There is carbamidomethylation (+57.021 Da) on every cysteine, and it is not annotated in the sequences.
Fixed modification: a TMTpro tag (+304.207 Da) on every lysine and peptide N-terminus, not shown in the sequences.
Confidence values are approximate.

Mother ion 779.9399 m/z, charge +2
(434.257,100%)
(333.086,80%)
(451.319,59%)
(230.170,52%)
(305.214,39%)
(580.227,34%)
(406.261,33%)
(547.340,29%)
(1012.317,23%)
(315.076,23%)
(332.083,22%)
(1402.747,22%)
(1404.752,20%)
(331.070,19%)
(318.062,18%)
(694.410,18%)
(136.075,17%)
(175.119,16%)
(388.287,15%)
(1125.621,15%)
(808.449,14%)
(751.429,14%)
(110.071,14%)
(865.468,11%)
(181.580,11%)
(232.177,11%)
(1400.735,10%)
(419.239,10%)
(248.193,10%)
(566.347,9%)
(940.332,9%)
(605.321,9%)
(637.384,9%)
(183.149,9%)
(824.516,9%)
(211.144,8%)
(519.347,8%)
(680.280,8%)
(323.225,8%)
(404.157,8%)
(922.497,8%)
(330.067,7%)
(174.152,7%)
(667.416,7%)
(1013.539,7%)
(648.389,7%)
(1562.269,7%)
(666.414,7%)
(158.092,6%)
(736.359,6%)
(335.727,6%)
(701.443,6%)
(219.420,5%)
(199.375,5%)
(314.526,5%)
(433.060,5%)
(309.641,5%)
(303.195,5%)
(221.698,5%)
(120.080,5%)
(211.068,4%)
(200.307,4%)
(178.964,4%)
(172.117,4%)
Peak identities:
| m/z | ion |
|---|---|
| 451.319 | y1 |
| 566.347 | y2 |
| 637.384 | y3 |
| 865.468 | y6 |
| 1125.621 | y8 |
| 434.257 | b1 |
| 547.340 | b2 |
| 694.410 | b3 |
| 751.429 | b4 |
| 808.449 | b5 |
| 922.497 | b6 |
| 406.261 | a1 |
| 519.347 | a2 |
| 666.414 | a3 |
| 120.080 | Imm-F |
| 305.214 | tag ion |
Rank 1: EIFGGNADK, probability 0.99
Monoisotopic mass: 1557.8648 Da
Intensity explained: 38%
Bond coverage: 8 of 8
Protein: Myoferlin (Myof, Q69ZN7)
Protein positions: 383-391
Protein's organism: Mus musculus
Residues the ladder does not order: none

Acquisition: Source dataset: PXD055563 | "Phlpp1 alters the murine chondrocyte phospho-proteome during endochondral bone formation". Taxonomy: Mus musculus. The sample: material: chondrocytes; extract: total protein (unenriched); fraction: 06. Protein cleavage by trypsin. The instrument used was Orbitrap Fusion Lumos.